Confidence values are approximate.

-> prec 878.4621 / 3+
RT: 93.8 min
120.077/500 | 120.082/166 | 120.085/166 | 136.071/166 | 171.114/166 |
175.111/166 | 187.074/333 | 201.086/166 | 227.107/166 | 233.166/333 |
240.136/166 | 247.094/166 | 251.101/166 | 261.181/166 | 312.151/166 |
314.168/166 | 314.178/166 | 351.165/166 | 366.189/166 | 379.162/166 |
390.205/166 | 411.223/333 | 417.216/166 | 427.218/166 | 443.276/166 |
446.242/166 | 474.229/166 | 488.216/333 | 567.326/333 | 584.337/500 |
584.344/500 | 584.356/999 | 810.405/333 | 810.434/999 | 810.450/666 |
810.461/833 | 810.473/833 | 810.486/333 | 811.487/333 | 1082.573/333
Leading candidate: GISYALGTAELLFSGASNAPEPAAAVR
Assignment confidence: 0.60
Also possible: other (0.40)
Peaks accounted for:
584.356,y6
810.450,y8
1082.573,y11
171.114,b2
567.326,y6-NH3
240.136,b3-H2O
474.229,b5-H2O
120.082,imm(F)

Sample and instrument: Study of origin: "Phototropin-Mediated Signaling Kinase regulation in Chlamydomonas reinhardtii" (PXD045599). Source organism: Chlamydomonas reinhardtii. Digestion was done with trypsin. The mass spectrometer was TripleTOF 5600.